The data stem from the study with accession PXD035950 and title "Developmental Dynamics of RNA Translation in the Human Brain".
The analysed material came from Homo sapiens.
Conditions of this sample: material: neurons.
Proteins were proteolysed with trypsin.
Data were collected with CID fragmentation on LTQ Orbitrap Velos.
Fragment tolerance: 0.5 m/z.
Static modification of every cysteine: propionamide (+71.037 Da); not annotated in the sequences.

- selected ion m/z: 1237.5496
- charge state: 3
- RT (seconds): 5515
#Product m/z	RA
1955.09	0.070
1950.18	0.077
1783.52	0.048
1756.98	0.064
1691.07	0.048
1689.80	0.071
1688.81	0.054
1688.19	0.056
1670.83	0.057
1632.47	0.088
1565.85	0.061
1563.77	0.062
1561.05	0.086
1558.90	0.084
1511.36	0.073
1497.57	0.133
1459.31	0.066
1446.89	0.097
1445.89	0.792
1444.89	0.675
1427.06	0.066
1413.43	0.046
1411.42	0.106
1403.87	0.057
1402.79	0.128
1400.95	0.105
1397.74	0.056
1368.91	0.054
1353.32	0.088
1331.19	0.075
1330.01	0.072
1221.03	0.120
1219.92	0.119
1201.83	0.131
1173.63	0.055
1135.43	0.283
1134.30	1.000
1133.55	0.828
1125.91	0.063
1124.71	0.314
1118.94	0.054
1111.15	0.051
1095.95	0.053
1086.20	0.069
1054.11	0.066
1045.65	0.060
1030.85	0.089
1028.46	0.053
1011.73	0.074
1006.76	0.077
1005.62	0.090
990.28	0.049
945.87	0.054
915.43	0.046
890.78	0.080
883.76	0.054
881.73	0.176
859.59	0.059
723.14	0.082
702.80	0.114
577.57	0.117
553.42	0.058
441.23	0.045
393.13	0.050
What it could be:
- RKEAEGTEEGGEEEDDEEMDPQTIDSLIELSTK via the M+1 peak - weak, 45%
- RKEAEGTEEGGEEEDDEEMDPQ(+0.98)TIDSLIELSTK - very weak, 35%
From protein: Neurosecretory protein VGF (VGF, O15240) | Residues: 429-461 | Organism: Homo sapiens
Explained peaks, taking the likeliest candidate:
- b20++, 1133.55
- y13, 1444.89
- b20-H2O++, 1124.71
- b16++, 881.73
- y11-H2O, 1201.83
- b13, 1402.79
- y11, 1219.92
- y5, 577.57
- y9, 1005.62
- b9, 1030.85
- b24++, 1353.32
- y13++, 723.14
- y8, 890.78
- y12-H2O isotope, 1331.19
- y12-H2O, 1330.01
- y13-H2O, 1427.06
- b13 isotope, 1403.87
- y10, 1118.94
- y15, 1691.07